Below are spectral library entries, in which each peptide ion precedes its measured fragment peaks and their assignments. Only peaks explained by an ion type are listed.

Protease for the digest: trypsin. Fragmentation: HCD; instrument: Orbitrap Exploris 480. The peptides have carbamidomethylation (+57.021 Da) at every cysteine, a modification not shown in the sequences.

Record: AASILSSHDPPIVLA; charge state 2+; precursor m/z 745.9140
> 110.071	9 imm(H)
> 115.086	6 a2
> 143.082	5 b2
> 173.128	4 internal SI-CO
> 183.150	4 internal PI-CO
> 185.129	4 y2-H2O
> 185.164	19 internal IV-CO
> 201.124	4 internal SI
> 203.139	60 y2
> 211.144	5 internal PI
> 212.102	6 b3-H2O
> 213.159	27 internal IV
> 230.114	8 b3
> 302.207	7 y3
> 325.187	9 b4-H2O
> 343.199	6 b4
> 407.263	5 internal PPIV
> 441.716	5 b9++
> 490.245	46 b10++
> 529.766	18 b11-H2O++
> 538.771	62 b11++
> 586.302	5 b12-H2O++
> 595.313	14 b12++
> 644.846	5 b13++
> 767.403	7 b8
> 864.415	5 b9-H2O
> 882.431	73 b9
> 979.482	27 b10
> 1035.540	7 y10
> 1161.626	15 a12
> 1189.620	100 b12
> 1260.685	7 a13
> 1288.688	75 b13
ID confidence: 0.99